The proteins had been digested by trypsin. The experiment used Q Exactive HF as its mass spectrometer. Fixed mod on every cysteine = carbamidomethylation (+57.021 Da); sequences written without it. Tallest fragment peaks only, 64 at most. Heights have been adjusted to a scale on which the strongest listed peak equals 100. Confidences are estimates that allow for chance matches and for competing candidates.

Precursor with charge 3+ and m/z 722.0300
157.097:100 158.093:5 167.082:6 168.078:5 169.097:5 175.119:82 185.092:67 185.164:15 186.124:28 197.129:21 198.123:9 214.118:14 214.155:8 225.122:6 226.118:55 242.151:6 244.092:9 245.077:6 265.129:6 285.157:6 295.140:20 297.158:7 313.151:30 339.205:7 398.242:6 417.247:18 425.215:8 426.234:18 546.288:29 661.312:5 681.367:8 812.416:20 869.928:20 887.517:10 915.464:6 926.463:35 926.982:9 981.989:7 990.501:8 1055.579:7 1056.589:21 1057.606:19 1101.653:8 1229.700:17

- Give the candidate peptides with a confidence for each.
  SPQLDEQWHLLRDEIER
Estimated probability: 0.99
Other candidates: n/a

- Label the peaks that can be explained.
  a2 (157.097), y1 (175.119), b2 (185.092), internal PQ (226.118), y14 2+ (926.463), b3 (313.151), y4 (546.288), y13 2+ (869.928), y12 2+ (812.416), b3-H2O (295.140), y3 (417.247), b4 (426.234), internal PQ-CO (198.123), y15 2+ (990.501), internal QL-CO (214.155), internal PQL (339.205), y15-NH3 2+ (981.989), a4 (398.242), internal DE (245.077), a3 (285.157), internal QL (242.151), b2-H2O (167.082), y1-NH3 (158.093), y5 (661.312)